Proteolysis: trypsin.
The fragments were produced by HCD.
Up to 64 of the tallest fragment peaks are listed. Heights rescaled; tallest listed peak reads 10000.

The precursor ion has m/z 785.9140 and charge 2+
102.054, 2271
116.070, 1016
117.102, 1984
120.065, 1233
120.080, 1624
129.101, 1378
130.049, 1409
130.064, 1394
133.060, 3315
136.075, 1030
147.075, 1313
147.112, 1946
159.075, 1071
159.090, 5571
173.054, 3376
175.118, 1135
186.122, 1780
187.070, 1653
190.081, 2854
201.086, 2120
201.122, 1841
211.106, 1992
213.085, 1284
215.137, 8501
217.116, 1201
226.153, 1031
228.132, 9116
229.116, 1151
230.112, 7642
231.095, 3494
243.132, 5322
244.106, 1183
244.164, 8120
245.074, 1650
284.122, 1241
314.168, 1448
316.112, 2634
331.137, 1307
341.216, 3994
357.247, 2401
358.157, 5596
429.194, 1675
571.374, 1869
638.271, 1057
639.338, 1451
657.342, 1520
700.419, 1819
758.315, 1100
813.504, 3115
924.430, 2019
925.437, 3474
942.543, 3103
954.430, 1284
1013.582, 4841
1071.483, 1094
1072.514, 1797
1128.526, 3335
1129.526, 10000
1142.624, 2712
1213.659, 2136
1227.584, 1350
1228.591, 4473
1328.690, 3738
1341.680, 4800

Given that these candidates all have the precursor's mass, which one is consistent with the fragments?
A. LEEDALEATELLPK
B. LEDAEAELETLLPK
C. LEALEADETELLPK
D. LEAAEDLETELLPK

Pick B, LEDAEAELETLLPK.

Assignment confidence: 0.99
Annotated peaks: y1 (147.112), y2 (244.164), y3 (357.247), y5 (571.374), y6 (700.419), y7 (813.504), y8 (942.543), y9 (1013.582), y10 (1142.624), y11 (1213.659), y12 (1328.690), b2 (243.132), b3 (358.157), b4 (429.194), b7 (758.315), y1-H2O (129.101), y2-H2O (226.153), a2 (215.137), int. AEL (314.168), int. EDA (316.112), E immonium (102.054)
Looks chimeric with: VQLVGFGTFEVSER, 2+, precursor 784.41. Ions: y1 (175.118), b2 (228.132), b3 (341.216), y8 (924.430), y10 (1128.526), y11 (1227.584)